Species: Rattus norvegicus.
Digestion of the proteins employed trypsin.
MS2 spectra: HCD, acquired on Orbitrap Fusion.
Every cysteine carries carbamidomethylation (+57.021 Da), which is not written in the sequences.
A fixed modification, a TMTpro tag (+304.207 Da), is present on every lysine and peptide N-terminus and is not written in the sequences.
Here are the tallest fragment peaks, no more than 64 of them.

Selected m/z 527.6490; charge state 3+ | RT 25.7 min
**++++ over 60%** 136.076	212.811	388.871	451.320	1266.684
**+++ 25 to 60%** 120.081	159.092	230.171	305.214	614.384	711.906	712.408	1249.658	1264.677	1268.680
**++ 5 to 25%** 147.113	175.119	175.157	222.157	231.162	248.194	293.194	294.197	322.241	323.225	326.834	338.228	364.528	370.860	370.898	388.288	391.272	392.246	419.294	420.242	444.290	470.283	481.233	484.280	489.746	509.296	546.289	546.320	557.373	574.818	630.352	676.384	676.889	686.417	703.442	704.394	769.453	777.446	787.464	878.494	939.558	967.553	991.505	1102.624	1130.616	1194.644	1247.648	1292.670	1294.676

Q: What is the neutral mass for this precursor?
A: A neutral mass of 1579.925 Da follows from (m/z − 1.00728) × 3.

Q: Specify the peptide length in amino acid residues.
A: The peptide has 7 residues.

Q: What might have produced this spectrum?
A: RLETYYK (confidence 99%)

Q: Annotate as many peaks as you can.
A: 136.076 (Imm-Y); 231.162 (b1++); 305.214 (tag ion); 451.320 (y1); 484.280 (b5++); 557.373 (b2-NH3); 614.384 (y2); 686.417 (b3-NH3); 703.442 (b3); 777.446 (y3); 787.464 (b4-NH3); 878.494 (y4); 939.558 (a5); 967.553 (b5); 1102.624 (a6); 1130.616 (b6)